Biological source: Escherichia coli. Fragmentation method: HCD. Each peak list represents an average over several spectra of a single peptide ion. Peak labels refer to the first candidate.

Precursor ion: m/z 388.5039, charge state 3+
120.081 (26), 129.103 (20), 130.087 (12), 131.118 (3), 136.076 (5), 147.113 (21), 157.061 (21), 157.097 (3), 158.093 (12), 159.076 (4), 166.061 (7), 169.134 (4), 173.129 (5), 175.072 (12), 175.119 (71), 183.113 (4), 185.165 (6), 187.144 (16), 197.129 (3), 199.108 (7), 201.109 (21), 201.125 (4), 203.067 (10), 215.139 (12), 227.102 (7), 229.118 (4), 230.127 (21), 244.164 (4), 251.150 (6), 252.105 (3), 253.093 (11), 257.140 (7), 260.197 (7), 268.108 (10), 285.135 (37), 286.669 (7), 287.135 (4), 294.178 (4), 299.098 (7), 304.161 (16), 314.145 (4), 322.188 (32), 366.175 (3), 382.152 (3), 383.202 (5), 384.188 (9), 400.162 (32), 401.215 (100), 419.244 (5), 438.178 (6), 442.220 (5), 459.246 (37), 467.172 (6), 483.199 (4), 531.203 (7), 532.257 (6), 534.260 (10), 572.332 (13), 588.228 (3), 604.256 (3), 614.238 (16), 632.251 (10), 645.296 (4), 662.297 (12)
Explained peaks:
401.215,y3
175.119,y1
285.135,b2
400.162,b3
120.081,imm(F)
201.109,y3^2+
614.238,b5-H2O
304.161,y2
158.093,y1-NH3
253.093,int HD
632.251,b5
384.188,y3-NH3
199.108,int PE-CO
531.203,b4
227.102,int PE
257.140,a2
532.257,y4
383.202,y3-H2O
287.135,y2-NH3
382.152,b6^2+
604.256,a5
Plausible peptides: {"FHDMTMPER": "99%"}
Intensity explained: 51%; Protein's organism: Escherichia coli; Order taken from the database: F1-H2